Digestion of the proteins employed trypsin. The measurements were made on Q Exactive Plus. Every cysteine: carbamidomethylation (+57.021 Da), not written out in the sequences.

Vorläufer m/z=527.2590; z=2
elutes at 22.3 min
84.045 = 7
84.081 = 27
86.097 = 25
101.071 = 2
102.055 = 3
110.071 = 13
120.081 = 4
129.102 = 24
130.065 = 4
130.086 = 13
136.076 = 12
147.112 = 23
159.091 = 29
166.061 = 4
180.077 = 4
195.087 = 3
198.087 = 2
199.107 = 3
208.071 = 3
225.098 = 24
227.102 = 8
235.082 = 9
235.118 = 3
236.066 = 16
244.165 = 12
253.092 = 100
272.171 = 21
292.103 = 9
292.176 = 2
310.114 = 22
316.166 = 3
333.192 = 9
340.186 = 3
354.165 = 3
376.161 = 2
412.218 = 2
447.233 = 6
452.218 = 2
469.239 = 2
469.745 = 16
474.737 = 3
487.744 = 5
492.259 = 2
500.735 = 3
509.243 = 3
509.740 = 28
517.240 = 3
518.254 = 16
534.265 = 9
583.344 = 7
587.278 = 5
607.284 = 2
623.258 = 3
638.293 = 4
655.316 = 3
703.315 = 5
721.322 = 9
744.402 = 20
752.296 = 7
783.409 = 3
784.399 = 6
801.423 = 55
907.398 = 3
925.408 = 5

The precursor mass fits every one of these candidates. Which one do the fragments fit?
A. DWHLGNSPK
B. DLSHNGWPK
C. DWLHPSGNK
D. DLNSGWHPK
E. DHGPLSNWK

Option: E; peptide: DHGPLSNWK.

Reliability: 99%
Fragment assignments: 84.081 (imm. K-NH3), 86.097 (imm. L/I), 110.071 (imm. H), 129.102 (y(1)-H2O), 130.086 (y(1)-NH3), 147.112 (y(1)), 159.091 (imm. W), 195.087 (int HG), 225.098 (a(2)), 235.082 (b(2)-H2O), 253.092 (b(2)), 292.103 (b(3)-H2O), 310.114 (b(3)), 316.166 (y(2)-NH3), 333.192 (y(2)), 412.218 (int PLSN), 447.233 (y(3)), 469.745 (y(8)^2+), 517.240 (y(4)-NH3), 518.254 (parent-H2O^2+), 534.265 (y(4)), 607.284 (b(6)), 703.315 (b(7)-H2O), 721.322 (b(7)), 744.402 (y(6)), 783.409 (y(7)-H2O), 784.399 (y(7)-NH3), 801.423 (y(7)), 907.398 (b(8))